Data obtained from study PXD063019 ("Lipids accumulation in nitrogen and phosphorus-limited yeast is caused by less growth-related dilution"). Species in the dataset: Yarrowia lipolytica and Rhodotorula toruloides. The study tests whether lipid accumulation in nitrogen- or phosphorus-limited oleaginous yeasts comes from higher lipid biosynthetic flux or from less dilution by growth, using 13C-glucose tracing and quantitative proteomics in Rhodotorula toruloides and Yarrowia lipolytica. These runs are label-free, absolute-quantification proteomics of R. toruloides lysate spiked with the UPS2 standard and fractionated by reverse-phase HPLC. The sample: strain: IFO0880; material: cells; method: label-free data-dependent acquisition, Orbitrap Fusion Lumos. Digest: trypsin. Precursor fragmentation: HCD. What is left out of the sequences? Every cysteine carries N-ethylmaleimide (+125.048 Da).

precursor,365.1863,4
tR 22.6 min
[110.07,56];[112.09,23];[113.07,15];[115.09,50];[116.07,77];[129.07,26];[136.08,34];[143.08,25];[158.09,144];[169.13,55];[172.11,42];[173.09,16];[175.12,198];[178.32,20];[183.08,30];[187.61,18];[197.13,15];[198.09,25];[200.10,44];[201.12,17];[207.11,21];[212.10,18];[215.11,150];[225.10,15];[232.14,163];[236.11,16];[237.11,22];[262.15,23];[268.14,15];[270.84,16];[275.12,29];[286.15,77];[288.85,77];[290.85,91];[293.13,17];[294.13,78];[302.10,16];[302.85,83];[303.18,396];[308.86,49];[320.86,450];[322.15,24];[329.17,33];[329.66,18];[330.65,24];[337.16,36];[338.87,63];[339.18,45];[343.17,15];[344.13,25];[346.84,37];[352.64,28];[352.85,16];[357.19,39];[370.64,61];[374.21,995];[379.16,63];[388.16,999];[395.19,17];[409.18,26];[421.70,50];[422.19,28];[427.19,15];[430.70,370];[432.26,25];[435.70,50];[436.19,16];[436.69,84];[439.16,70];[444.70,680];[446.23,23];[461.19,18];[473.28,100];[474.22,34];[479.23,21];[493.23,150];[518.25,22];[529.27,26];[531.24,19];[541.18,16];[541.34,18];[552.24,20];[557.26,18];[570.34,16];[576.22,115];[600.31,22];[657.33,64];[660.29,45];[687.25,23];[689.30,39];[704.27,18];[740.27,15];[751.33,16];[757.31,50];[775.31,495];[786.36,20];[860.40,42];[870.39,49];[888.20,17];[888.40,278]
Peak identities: 175.12 is y1 +R, 232.14 is y2 +G, 303.18 is y3 +A, 374.21 is y4 +A, 187.61 is y4^2+, 473.28 is y5 +V, 570.34 is y6 +P, 200.10 is b2 +AQ, 337.16 is b3 +H, 474.22 is b4 +H, 531.24 is b5 +G, 660.29 is b6 +E, 330.65 is b6^2+, 775.31 is b7 +D, 388.16 is b7^2+, 888.40 is b8 +L, 444.70 is b8^2+, 493.23 is b9^2+ +P, 158.09 is y1-NH3, 215.11 is y2-NH3, 286.15 is y3-NH3, 357.19 is y4-NH3, 183.08 is b2-NH3, 757.31 is b7-H2O, 379.16 is b7-H2O^2+, 870.39 is b8-H2O, 435.70 is b8-H2O^2+, 436.19 is b8-NH3^2+, 172.11 is a2, 446.23 is a4, 860.40 is a8, 115.09 is int. AA-CO, 129.07 is int. AG, 143.08 is int. AA, 169.13 is int. PV-CO, 197.13 is int. PV, 275.12 is int. HH, 302.10 is int. GED, 439.16 is int. HGED, 461.19 is int. HHGE, 110.07 is imm. H, 112.09 is imm. R-NH3
Top hit: AQHHGEDLPVAAGR
Match probability: 99%
PTMs: none
Molecular formula: C61H96N22O20
Theoretical neutral mass: 1456.7171 Da
Share of listed intensity explained: 69%
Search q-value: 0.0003